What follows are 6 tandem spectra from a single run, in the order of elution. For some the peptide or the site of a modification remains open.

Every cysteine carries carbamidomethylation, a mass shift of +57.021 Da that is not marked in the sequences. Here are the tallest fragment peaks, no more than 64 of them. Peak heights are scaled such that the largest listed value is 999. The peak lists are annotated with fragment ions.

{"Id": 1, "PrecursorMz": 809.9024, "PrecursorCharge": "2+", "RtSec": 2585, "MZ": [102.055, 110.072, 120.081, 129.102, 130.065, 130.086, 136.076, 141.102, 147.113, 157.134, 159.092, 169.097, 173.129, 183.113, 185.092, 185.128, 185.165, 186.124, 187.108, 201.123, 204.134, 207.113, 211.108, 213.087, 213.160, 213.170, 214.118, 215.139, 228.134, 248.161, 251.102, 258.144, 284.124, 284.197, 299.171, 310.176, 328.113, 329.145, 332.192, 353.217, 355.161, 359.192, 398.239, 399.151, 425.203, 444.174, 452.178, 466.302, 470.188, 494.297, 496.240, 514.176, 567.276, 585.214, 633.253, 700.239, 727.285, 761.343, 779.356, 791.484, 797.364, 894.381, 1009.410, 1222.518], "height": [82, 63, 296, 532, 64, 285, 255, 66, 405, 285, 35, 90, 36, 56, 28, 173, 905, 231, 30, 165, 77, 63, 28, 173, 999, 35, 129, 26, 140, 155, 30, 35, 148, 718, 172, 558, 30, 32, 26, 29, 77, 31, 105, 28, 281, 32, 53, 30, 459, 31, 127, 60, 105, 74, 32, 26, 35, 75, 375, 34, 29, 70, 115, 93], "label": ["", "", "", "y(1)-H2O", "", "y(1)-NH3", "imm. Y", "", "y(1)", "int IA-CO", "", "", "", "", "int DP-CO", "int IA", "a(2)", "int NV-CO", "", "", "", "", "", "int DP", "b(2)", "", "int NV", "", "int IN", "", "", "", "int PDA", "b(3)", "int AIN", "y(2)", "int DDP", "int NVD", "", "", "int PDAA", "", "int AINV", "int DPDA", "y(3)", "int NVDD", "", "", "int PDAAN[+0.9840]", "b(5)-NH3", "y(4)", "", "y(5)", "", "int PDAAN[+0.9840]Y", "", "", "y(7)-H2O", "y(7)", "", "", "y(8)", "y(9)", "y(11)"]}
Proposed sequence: VIAINVDDPDAAN[+0.9840]YK
Confidence in the match: 99%
Mods: deamidation on N13
Monoisotopic mass: 1617.7886 Da
Cleavages seen: 11 of 14
Measured neutral mass: 1617.790 Da

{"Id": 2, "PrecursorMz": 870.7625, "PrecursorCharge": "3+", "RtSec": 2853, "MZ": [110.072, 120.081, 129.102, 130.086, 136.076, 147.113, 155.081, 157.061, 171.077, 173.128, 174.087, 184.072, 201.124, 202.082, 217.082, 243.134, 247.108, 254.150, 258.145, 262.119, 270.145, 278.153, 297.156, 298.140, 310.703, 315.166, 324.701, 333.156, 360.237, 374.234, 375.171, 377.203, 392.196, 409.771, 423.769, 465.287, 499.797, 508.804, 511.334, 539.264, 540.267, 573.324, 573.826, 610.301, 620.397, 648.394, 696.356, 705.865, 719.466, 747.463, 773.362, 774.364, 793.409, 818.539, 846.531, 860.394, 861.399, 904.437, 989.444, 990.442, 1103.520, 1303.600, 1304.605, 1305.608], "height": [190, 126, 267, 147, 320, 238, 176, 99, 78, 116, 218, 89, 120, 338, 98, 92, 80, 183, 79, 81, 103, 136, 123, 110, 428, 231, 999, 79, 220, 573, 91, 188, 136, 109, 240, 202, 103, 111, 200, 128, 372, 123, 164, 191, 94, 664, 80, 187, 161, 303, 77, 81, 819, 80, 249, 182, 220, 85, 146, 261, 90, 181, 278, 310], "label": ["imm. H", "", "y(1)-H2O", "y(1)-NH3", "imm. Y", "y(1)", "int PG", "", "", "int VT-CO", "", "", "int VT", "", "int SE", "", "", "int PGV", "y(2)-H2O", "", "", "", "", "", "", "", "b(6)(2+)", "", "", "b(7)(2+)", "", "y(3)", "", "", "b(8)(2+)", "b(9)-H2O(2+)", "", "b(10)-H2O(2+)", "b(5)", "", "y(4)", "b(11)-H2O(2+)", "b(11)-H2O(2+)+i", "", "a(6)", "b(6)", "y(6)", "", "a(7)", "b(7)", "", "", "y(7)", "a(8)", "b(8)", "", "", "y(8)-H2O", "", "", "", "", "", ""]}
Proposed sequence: AARVIHVVTSEMDNYEPGVYTEK isolated at M+2
Confidence in the match: 85%
Close rivals: anything else, probability 15%
Mods: none
Monoisotopic mass: 2607.2639 Da
Cleavages seen: 9 of 22
Measured neutral mass: 2609.266 Da (M+2 peak)

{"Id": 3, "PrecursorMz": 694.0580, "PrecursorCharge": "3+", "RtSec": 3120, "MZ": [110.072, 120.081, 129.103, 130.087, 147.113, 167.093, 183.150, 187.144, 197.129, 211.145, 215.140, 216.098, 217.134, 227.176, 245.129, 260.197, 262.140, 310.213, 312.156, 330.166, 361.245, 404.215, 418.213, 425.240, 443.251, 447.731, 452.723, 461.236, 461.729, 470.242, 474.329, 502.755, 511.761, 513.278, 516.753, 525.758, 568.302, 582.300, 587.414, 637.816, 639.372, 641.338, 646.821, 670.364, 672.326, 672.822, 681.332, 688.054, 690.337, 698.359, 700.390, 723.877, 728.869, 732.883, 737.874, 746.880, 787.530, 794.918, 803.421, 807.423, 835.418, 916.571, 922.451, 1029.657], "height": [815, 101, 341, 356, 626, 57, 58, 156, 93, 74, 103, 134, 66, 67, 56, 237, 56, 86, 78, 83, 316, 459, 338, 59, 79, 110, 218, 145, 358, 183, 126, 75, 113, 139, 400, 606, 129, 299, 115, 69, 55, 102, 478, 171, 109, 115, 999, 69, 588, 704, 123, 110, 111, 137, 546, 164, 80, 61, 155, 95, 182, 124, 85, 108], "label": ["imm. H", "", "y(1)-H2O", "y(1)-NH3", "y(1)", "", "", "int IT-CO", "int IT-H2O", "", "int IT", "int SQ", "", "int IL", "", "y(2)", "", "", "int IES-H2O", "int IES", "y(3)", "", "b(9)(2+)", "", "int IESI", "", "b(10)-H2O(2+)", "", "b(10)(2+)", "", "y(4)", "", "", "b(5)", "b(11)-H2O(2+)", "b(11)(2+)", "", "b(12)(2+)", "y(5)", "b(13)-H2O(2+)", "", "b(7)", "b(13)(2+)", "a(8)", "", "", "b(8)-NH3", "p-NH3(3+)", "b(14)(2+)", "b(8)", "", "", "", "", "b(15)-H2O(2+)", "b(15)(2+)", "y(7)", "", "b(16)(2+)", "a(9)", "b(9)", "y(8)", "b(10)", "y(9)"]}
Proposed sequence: RGLGEAGGHSQIESILITIK isolated at M+1
Confidence in the match: 99%
Mods: none
Monoisotopic mass: 2078.1484 Da
Cleavages seen: 14 of 19
Measured neutral mass: 2079.152 Da (M+1 peak)

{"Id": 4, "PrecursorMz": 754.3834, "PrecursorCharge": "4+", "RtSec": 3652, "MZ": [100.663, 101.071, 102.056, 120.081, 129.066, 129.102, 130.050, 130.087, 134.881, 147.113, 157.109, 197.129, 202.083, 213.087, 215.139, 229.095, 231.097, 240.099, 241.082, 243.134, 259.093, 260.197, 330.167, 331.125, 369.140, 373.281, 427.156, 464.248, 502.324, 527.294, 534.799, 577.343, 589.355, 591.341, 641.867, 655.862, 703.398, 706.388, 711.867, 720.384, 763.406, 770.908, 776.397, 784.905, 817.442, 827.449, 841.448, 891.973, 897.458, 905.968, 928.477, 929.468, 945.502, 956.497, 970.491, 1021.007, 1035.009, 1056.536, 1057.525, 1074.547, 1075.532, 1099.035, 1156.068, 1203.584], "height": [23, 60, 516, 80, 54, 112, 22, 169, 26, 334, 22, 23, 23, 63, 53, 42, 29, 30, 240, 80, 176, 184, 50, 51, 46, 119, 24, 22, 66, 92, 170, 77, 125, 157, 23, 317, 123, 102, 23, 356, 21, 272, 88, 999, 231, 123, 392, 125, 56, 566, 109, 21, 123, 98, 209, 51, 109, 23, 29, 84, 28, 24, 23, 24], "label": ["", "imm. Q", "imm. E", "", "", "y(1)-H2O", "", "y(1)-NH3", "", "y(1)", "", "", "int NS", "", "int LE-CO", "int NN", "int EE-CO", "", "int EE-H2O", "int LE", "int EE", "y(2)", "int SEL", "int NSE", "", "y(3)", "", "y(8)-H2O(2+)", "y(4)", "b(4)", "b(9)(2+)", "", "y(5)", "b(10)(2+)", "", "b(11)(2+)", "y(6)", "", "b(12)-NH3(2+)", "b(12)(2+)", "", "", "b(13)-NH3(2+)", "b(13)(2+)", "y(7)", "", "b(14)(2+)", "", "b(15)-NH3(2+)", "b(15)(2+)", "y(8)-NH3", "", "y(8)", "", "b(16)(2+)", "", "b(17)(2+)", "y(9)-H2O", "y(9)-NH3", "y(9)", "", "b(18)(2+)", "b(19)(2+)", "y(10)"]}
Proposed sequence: RQLEGRLSQLEEELEEEQNNSELLK isolated at M+1
Confidence in the match: 99%
Mods: none
Monoisotopic mass: 3012.5000 Da
Cleavages seen: 17 of 24
Measured neutral mass: 3013.504 Da (M+1 peak)

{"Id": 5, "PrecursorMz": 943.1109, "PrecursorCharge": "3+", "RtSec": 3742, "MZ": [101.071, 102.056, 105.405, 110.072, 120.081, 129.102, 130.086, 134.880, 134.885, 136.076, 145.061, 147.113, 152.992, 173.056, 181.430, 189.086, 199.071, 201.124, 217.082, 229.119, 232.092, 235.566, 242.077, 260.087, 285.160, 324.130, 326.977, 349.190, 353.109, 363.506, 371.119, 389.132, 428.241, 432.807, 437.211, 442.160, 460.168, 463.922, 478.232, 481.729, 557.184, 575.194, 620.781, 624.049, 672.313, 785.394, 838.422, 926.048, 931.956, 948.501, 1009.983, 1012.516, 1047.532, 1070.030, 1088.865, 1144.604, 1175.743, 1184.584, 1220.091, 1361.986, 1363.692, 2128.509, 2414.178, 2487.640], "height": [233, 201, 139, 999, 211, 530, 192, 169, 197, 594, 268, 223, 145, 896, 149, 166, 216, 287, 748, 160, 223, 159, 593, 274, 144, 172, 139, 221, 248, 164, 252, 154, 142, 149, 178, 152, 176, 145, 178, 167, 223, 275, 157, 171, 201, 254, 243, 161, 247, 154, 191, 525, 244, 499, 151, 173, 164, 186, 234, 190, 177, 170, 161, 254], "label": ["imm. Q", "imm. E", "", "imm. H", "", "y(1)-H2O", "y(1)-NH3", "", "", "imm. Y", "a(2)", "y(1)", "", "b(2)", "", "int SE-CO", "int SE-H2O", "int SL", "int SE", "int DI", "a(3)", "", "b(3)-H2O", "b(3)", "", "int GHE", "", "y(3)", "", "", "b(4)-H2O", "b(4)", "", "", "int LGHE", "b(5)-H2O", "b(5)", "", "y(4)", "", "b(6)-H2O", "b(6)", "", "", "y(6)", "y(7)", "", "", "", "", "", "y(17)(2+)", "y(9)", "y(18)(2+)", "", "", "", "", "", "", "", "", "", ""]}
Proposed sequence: N[+0.9840]GSEADIDESLYSRQLYVLGHEAMK isolated at M+1
Confidence in the match: 90%
Mods: deamidation on N1
Monoisotopic mass: 2825.3178 Da
Cleavages seen: 13 of 24
Measured neutral mass: 2826.311 Da (M+1 peak)

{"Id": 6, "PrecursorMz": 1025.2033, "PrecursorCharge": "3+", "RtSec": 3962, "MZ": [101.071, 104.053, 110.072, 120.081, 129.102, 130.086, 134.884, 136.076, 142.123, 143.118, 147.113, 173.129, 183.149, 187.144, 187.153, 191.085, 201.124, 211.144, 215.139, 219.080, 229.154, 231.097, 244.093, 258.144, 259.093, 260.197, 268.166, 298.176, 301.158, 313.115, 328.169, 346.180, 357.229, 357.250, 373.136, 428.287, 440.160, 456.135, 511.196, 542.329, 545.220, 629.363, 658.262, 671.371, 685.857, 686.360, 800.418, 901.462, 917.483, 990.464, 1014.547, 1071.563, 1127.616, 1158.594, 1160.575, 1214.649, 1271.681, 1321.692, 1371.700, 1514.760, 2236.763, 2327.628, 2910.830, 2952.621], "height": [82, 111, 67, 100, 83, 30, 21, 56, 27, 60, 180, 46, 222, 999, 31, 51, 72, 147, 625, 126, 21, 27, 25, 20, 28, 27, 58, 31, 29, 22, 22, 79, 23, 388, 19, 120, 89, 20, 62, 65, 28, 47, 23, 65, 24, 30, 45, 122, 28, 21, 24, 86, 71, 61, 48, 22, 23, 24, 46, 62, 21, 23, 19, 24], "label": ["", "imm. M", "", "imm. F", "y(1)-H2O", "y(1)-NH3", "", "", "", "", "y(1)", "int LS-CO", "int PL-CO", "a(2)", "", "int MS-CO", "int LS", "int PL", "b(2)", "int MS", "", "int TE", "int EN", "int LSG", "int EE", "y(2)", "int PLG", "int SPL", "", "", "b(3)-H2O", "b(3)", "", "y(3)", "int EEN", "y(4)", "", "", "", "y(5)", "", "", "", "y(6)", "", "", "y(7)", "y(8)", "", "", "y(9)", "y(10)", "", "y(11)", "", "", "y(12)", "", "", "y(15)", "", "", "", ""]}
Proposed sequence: TLMSPLGITRIFNN[+0.9840]GADLSGITEENAPLK
Confidence in the match: 75%
Close rivals: TLMSPLGITRIFN[+0.9840]NGADLSGITEENAPLK, probability 10%; anything else, probability 15%
Measured neutral mass: 3072.588 Da

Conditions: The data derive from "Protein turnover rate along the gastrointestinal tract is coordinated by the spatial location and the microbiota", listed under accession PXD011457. Organism: Mus musculus. The study measures protein turnover and expression of intestinal epithelial cell proteins in mice by in vivo stable isotope labelling over time. Five intestinal segments are compared, and germ-free mice are compared with conventionally raised mice. Epithelial cells were lysed in boiling SDS buffer, digested with LysC by FASP and fractionated by SAX into pH fractions. Mucus samples were prepared by FASP with guanidinium chloride. Analysis was by nanoLC-MS/MS on a Q Exactive. The spectra were recorded with HCD fragmentation.